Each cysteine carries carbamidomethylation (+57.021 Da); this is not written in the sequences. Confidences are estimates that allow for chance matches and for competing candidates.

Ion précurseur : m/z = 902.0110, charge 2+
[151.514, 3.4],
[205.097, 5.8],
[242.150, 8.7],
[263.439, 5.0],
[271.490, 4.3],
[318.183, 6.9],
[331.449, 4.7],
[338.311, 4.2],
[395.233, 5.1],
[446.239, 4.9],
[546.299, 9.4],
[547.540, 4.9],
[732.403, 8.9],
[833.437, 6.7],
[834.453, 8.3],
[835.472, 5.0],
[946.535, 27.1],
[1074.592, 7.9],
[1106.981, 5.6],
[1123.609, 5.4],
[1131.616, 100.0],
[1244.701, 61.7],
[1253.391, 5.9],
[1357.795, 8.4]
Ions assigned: y5 (546.299), y7 +SV (732.403), y8 +T (833.437), y9 +L (946.535), y10 +Q (1074.592), y11 +G (1131.616), y12 +L (1244.701), y13 +L (1357.795), b2 +GF (205.097), b3 +L (318.183), b4 +Q (446.239), int. LQ (242.150)
Peptide call: GFLQLLGQLTSVGNVTR (prob. 99%)
PTMs: none
Theoretical neutral mass: 1802.0050 Da
Precursor error: +1.3 ppm
Explained intensity: 81%
Cleavages seen: 10 of 16
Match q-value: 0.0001

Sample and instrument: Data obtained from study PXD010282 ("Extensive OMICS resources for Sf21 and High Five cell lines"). Species in the dataset: Spodoptera frugiperda and Trichoplusia ni. Recorded for this sample: strain: High Five; material: cells; extract: tryptic peptides, high pH reversed-phase prefractionated; method: MaxQuant Andromeda peak list, HCD FTMS. The protease used was trypsin. Fragments with a clear isotope pattern were recalculated as singly charged ions.